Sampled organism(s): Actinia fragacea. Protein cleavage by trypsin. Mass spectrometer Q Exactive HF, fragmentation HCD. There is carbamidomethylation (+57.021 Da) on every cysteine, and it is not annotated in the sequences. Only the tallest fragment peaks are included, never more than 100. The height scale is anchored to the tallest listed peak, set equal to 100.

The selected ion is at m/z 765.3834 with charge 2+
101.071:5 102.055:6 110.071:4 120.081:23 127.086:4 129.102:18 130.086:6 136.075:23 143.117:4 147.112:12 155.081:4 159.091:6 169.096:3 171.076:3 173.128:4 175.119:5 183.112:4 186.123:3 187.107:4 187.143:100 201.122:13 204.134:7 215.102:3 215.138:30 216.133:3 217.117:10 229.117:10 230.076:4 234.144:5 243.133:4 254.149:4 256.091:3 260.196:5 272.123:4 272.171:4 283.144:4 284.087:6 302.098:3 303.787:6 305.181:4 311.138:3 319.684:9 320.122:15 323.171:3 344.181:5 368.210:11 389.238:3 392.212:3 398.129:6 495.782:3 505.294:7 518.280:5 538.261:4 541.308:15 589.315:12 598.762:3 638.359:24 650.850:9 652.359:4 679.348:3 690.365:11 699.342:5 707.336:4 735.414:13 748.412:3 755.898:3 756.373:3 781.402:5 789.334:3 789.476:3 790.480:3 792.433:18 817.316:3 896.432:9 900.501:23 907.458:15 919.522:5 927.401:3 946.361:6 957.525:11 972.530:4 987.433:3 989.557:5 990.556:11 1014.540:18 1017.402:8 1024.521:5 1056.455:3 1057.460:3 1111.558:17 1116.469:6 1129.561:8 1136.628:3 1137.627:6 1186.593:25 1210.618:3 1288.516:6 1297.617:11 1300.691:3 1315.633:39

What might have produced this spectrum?
TIEGDGGPLTAEELK (prob. 99%)

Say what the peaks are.
y1 (147.112); y2 (260.196); y3 (389.238); y4 (518.280); y5 (589.315); y6 (690.365); y8 (900.501); y9 (957.525); y10 (1014.540); y11 (1129.561); y12 (1186.593); y13 (1315.633); b2 (215.138); b3 (344.181); y1-18 (129.102); y1-17 (130.086); y11-18 (1111.558); y13-18 (1297.617); a2 (187.143); p-18^2 (756.373); int. GP-28 (127.086); int. GP (155.081); int. GDG (230.076); int. IE (243.133); int. EGD-18 (284.087); int. EGD (302.098); imm(E) (102.055)

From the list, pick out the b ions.
b2 and b3.

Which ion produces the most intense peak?
The identity of the m/z 187.143 peak is a2: the first 2 residues (TI), charge 1+, minus CO.

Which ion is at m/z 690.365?
Ion: y6. m/z: 690.365. Corresponds to the last 6 residues (TAEELK), charge 1+.

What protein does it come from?
Band 4.1-like protein 1 (LOC116288924, A0A6P8HGD4, Actinia tenebrosa), residues 838 to 852.